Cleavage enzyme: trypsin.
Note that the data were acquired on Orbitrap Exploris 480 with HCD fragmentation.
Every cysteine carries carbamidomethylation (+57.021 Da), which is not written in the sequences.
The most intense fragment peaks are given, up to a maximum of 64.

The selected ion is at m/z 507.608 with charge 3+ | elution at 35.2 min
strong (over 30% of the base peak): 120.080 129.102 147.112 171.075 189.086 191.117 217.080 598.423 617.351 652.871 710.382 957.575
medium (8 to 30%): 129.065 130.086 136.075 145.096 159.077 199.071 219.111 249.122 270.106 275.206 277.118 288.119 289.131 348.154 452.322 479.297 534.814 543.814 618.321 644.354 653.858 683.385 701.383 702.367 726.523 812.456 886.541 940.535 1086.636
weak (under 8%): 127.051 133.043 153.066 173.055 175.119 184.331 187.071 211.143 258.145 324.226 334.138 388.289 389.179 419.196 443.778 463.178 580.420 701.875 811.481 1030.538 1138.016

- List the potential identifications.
  TDAFEACKPLLKK
ID confidence: near certain
Competing matches: none found

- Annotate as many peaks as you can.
  120.080 immonium F
129.102 y1-H2O
130.086 y1-NH3
133.043 immonium C(cam)
147.112 y1
159.077 DA-CO internal
187.071 DA internal
189.086 a2
191.117 AF-CO internal
199.071 b2-H2O
211.143 PL internal
217.080 b2
219.111 AF internal
249.122 FE-CO internal
270.106 b3-H2O
275.206 y2
277.118 FE internal
288.119 b3
289.131 CK internal
324.226 PLL internal
334.138 DAF internal
348.154 AFE internal
388.289 y3
443.778 y7(2+)
452.322 KPLL internal
463.178 DAFE internal
479.297 y8(2+)
534.814 y9-H2O(2+)
543.814 y9(2+)
598.423 y5
617.351 y10(2+)
644.354 y11-NH3(2+)
652.871 y11(2+)
701.383 y12-H2O(2+)
701.875 y12-NH3(2+)
710.382 y12(2+)
726.523 y6
886.541 y7
957.575 y8
1086.636 y9

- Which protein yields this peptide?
  Guanyl-specific ribonuclease pgl-3 (pgl-3, G5EBV6), residues 194 to 206.

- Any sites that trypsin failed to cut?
  1 (after K12).

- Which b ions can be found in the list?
  b2 and b3.